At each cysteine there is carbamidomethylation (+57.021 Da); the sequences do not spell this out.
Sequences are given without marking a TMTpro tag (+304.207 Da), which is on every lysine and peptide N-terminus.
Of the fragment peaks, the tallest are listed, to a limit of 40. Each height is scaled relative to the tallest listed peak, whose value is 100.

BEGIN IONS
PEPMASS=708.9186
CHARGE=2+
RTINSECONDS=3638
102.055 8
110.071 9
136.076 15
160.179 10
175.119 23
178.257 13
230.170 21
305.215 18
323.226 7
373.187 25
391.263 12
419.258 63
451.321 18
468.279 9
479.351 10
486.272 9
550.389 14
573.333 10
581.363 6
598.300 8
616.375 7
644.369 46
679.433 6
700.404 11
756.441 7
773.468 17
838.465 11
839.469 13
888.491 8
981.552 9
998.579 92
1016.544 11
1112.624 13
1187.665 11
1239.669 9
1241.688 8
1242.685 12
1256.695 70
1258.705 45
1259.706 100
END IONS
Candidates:
1) NPGAPFQIIR | 99%
Molecular formula: C59[13C]7H106N16[15N]2O16; Share of listed intensity explained: 46%; From protein: N-acetyltaurine hydrolase (Pter, Q60866); Organism: Mus musculus; Neutral mass: 1415.823 Da; Residues whose order the peaks leave open: P2-G3, P5-F6
Explained peaks: 175.119 is y1 | 305.215 is cleaved tag | 373.187 is int(PFQ) | 391.263 is a1 | 419.258 is b1 | 486.272 is int(PFQI) | 573.333 is b3 | 598.300 is int(PGAPFQ) | 616.375 is a4 | 644.369 is b4 | 700.404 is precursor-NH3^2 | 756.441 is y6-NH3 | 773.468 is y6 | 888.491 is b6 | 981.552 is y9-NH3 | 998.579 is y9 | 1016.544 is b7

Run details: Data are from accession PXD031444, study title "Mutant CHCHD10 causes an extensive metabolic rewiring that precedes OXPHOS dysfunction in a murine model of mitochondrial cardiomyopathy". Taxonomy: Mus musculus. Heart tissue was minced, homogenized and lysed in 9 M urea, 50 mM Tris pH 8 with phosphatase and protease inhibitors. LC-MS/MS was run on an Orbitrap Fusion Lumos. Protein digestion was performed with trypsin. For these measurements the instrument was Orbitrap Fusion Lumos and fragmentation was done by HCD.